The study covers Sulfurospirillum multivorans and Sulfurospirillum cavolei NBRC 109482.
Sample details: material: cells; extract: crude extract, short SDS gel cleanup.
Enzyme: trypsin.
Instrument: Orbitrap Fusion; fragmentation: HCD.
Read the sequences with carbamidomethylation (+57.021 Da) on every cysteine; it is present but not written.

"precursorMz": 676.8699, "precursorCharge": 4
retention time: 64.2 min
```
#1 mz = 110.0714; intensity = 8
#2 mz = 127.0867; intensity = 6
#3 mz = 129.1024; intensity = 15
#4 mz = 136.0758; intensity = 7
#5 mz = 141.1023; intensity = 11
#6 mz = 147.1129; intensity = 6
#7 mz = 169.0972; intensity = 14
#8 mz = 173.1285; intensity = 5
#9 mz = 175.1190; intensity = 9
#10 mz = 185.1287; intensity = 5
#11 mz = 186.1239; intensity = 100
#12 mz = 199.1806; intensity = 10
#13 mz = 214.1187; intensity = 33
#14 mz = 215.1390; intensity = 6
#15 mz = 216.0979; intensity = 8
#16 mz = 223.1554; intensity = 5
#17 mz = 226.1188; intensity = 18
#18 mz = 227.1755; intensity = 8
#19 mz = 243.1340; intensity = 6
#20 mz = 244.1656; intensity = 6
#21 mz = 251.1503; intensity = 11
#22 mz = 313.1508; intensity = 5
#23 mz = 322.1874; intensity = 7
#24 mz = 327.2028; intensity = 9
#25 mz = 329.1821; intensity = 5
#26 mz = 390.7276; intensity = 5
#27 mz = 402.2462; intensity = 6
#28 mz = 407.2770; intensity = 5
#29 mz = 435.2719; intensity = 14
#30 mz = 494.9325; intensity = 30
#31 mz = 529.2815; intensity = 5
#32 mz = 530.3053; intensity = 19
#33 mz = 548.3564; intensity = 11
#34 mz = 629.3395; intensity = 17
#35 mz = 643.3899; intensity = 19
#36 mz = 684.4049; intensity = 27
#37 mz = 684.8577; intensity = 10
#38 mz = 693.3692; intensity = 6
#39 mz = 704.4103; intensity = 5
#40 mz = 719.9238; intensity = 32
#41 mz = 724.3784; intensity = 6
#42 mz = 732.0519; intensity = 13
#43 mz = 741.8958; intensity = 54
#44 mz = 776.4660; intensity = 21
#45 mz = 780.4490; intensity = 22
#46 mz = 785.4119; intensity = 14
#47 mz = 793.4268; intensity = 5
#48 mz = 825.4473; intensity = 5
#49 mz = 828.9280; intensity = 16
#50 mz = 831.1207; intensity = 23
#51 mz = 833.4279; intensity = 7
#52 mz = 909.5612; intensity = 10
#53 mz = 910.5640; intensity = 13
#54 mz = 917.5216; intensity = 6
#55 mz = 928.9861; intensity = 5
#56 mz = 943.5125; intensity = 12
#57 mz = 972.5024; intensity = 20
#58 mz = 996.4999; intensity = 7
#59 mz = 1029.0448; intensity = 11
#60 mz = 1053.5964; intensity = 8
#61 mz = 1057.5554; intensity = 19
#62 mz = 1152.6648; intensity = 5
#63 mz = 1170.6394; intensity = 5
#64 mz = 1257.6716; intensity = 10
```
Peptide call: NVLAIHLSSLSSPQSLNYHIQNIR, probability 99%
PTMs: none
Elemental formula: C119H194N36O36
Cleavages seen: 19 of 23
From protein: OmpR like DNA-binding response regulator (SMUL_1211, A0AA86AL47)
Residues: 174-197
Organism: Sulfurospirillum multivorans
Neutral mass: 2703.450 Da
Order not fixed by the main ion series: N1-V2, A4-I5, S9-L10, N22-I23
Assigned peaks:
```
#1 mz = 110.0714; intensity = 8; id = imm H
#2 mz = 127.0867; intensity = 6; id = unknown
#3 mz = 129.1024; intensity = 15; id = unknown
#4 mz = 136.0758; intensity = 7; id = imm Y
#5 mz = 141.1023; intensity = 11; id = unknown
#6 mz = 147.1129; intensity = 6; id = unknown
#7 mz = 169.0972; intensity = 14; id = unknown
#8 mz = 173.1285; intensity = 5; id = unknown
#9 mz = 175.1190; intensity = 9; id = y1
#10 mz = 185.1287; intensity = 5; id = LA internal
#11 mz = 186.1239; intensity = 100; id = a2
#12 mz = 199.1806; intensity = 10; id = unknown
#13 mz = 214.1187; intensity = 33; id = b2
#14 mz = 215.1390; intensity = 6; id = unknown
#15 mz = 216.0979; intensity = 8; id = QS internal
#16 mz = 223.1554; intensity = 5; id = IH-CO internal
#17 mz = 226.1188; intensity = 18; id = PQ internal
#18 mz = 227.1755; intensity = 8; id = unknown
#19 mz = 243.1340; intensity = 6; id = unknown
#20 mz = 244.1656; intensity = 6; id = unknown
#21 mz = 251.1503; intensity = 11; id = IH internal
#22 mz = 313.1508; intensity = 5; id = SPQ internal
#23 mz = 322.1874; intensity = 7; id = AIH internal
#24 mz = 327.2028; intensity = 9; id = b3
#25 mz = 329.1821; intensity = 5; id = QSL internal
#26 mz = 390.7276; intensity = 5; id = y6++
#27 mz = 402.2462; intensity = 6; id = y3
#28 mz = 407.2770; intensity = 5; id = unknown
#29 mz = 435.2719; intensity = 14; id = LAIH internal
#30 mz = 494.9325; intensity = 30; id = y12+++
#31 mz = 529.2815; intensity = 5; id = y8++
#32 mz = 530.3053; intensity = 19; id = y4
#33 mz = 548.3564; intensity = 11; id = unknown
#34 mz = 629.3395; intensity = 17; id = y10++
#35 mz = 643.3899; intensity = 19; id = y5
#36 mz = 684.4049; intensity = 27; id = unknown
#37 mz = 684.8577; intensity = 10; id = y11-NH3++
#38 mz = 693.3692; intensity = 6; id = y11++
#39 mz = 704.4103; intensity = 5; id = unknown
#40 mz = 719.9238; intensity = 32; id = unknown
#41 mz = 724.3784; intensity = 6; id = unknown
#42 mz = 732.0519; intensity = 13; id = y19+++
#43 mz = 741.8958; intensity = 54; id = y12++
#44 mz = 776.4660; intensity = 21; id = unknown
#45 mz = 780.4490; intensity = 22; id = y6
#46 mz = 785.4119; intensity = 14; id = y13++
#47 mz = 793.4268; intensity = 5; id = y21+++
#48 mz = 825.4473; intensity = 5; id = unknown
#49 mz = 828.9280; intensity = 16; id = y14++
#50 mz = 831.1207; intensity = 23; id = y22+++
#51 mz = 833.4279; intensity = 7; id = unknown
#52 mz = 909.5612; intensity = 10; id = unknown
#53 mz = 910.5640; intensity = 13; id = unknown
#54 mz = 917.5216; intensity = 6; id = b9-H2O
#55 mz = 928.9861; intensity = 5; id = y16++
#56 mz = 943.5125; intensity = 12; id = y7
#57 mz = 972.5024; intensity = 20; id = y17++
#58 mz = 996.4999; intensity = 7; id = unknown
#59 mz = 1029.0448; intensity = 11; id = y18++
#60 mz = 1053.5964; intensity = 8; id = unknown
#61 mz = 1057.5554; intensity = 19; id = y8
#62 mz = 1152.6648; intensity = 5; id = unknown
#63 mz = 1170.6394; intensity = 5; id = y9
#64 mz = 1257.6716; intensity = 10; id = y10
```